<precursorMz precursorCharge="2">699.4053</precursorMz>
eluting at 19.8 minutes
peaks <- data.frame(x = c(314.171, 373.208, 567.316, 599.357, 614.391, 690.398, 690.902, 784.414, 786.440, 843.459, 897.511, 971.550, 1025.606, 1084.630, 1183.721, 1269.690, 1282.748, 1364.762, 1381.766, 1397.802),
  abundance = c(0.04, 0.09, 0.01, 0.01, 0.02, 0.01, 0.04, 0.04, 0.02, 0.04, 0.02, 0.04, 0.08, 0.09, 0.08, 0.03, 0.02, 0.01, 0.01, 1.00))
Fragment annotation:
373.208  y3 +PEK
614.391  y5 +LK
843.459  y7 +ND
971.550  y8 +K
1084.630  y9 +I
1183.721  y10 +V
1282.748  y11 +V
314.171  b3 +DVV
784.414  b7
897.511  b8 +L
1025.606  b9 +K
690.398  parent-H2O(2+)
690.902  parent-NH3(2+)
1397.802  parent
Candidate: DVVIKNDLKPEK
Reliability: confident
Modifications: none
Elemental formula: C62H108N16O20
Theoretical neutral mass: 1396.7926 Da
Bond coverage: 8 of 11
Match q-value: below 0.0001
Taxon: Flavobacterium johnsoniae

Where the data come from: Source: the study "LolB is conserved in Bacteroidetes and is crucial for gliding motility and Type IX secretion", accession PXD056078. The biological source of the sample is Flavobacterium johnsoniae. The enzyme used for digestion was trypsin. The mass spectrometer used for acquisition was timsTOF Pro.